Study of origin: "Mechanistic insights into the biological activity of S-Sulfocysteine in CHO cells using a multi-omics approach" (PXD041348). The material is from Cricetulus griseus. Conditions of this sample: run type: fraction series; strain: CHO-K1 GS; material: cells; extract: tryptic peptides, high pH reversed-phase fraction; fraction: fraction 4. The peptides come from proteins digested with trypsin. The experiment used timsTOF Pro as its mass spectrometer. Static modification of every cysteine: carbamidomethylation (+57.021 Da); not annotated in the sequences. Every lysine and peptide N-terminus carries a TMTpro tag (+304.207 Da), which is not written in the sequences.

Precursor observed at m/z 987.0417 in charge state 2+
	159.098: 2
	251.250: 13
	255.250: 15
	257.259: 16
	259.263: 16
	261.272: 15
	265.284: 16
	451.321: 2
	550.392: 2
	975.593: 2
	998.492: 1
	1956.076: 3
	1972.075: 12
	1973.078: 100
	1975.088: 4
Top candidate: WTSTSMPWAAVK
Certainty: fairly high
Modifications: only the fixed ones
Precursor error: -2.5 ppm
Explained intensity: 48%
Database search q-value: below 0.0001
Neutral mass: 1972.069 Da
Order not shown by the fragments: W1-M6, P7-A10
Peak labels:
y1: 451.321
y2: 550.392
y6: 975.593
b6: 998.492
parent: 1973.078